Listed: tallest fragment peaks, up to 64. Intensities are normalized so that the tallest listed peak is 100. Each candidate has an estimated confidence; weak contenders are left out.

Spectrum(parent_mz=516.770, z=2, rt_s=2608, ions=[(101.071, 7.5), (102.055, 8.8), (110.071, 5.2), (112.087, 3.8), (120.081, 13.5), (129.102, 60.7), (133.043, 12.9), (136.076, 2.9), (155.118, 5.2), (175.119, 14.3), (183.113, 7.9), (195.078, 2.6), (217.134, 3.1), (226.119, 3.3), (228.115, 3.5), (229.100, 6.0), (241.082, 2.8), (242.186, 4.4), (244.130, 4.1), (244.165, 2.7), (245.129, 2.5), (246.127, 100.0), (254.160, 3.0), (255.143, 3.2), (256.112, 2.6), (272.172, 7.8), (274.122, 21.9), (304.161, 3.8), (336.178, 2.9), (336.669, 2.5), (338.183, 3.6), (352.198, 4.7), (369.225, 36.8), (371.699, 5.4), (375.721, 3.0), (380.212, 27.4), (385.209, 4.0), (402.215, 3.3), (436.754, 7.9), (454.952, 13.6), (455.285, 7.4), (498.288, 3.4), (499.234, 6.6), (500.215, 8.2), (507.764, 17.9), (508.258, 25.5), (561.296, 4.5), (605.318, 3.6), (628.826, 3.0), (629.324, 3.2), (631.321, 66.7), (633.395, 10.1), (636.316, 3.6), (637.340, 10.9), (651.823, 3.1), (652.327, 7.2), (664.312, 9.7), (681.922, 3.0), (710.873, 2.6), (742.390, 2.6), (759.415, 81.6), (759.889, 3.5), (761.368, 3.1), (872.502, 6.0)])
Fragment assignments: y1 +R at 175.119; y2 +P at 272.172; y3 +P at 369.225; y5 +DF at 631.321; y6 +K at 759.415; y6^2+ at 380.212; y7 +L at 872.502; y7^2+ at 436.754; b2 +C(+57.02)L at 274.122; b3 +K at 402.215; b5 +DF at 664.312; b6 +P at 761.368; y2-H2O at 254.160; y2-NH3 at 255.143; y3-NH3 at 352.198; y6-NH3 at 742.390; y6-NH3^2+ at 371.699; b2-H2O at 256.112; b4-H2O at 499.234; b4-NH3 at 500.215; a1 at 133.043; a2 at 246.127; a5 at 636.316; prec-H2O^2+ at 507.764; prec-NH3^2+ at 508.258; internal-FP-CO at 217.134; internal-LK at 242.186; internal-KD at 244.130; internal-FP at 245.129; imm. R-NH3 at 112.087; imm. F at 120.081
Putative peptide: C(+57.02)LKDFPPR
Estimated confidence: 0.99
Modifications: carbamidomethylation on C1
Monoisotopic mass: 1031.5222 Da
Share of listed intensity explained: 70%
Bonds covered: 6 of 7
Precursor neutral mass: 1031.525 Da
Order not fixed by the main ion series: D4-F5

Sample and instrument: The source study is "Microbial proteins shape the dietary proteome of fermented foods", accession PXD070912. Sample conditions: material: tempeh; extract: SDS lysate, S-Trap tryptic peptides. Enzymatic digestion was performed using trypsin. Spectra from Orbitrap Exploris 480, fragmentation method HCD.